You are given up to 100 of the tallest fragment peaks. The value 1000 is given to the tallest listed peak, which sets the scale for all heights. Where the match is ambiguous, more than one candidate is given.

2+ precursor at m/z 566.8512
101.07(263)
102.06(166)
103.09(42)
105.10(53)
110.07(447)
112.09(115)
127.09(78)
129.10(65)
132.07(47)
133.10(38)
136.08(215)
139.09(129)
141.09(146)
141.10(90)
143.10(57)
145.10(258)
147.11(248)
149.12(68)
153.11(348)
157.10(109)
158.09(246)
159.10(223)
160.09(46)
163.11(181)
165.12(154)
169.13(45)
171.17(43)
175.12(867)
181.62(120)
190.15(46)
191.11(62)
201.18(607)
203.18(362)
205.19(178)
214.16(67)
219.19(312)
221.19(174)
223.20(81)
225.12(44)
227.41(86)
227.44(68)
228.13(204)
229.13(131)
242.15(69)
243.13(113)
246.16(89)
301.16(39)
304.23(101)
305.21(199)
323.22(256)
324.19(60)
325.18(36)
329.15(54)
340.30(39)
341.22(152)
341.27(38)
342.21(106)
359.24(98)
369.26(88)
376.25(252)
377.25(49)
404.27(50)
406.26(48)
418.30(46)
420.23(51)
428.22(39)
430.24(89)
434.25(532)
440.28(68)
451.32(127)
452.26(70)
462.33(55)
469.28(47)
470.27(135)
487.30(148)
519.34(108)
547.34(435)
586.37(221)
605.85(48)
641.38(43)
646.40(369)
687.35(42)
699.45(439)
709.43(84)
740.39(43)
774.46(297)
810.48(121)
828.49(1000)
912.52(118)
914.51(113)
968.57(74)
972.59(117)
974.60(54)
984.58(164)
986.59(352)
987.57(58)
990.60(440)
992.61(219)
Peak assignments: 175.12 [y1+], 246.16 [y2+], 359.24 [y3+], 487.30 [y4+], 586.37 [y5+], 699.45 [y6+], 434.25 [b1+], 547.34 [b2+], 646.40 [b3+], 774.46 [b4+], 158.09 [y1-NH3+], 229.13 [y2-NH3+], 342.21 [y3-NH3+], 470.27 [y4-NH3+], 406.26 [a1+], 519.34 [a2+], 341.22 [int(LVQ)], 101.07 [Imm-Q], 102.06 [Imm-E], 112.09 [Imm-R-NH3], 305.21 [intact tag]
Matches:
  [iTRAQ8plex]-ELVQIAR (0.98)
Modified residues: an iTRAQ 8-plex tag on the N-terminus
Elemental formula: C43[13C]7H89N14[15N]O14
Calculated mass: 1131.6919 Da
Mass error: -3.5 ppm
Explained intensity: 33%
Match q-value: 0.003

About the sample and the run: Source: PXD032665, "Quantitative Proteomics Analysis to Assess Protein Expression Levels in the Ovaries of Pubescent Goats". The sample analysed here came from Capra hircus. The sample: strain: Anhui white goat; material: ovary; itraq mix: prepubertal and pubertal ovaries. The proteins had been digested by trypsin. Measurements were performed with Q Exactive HF as the instrument.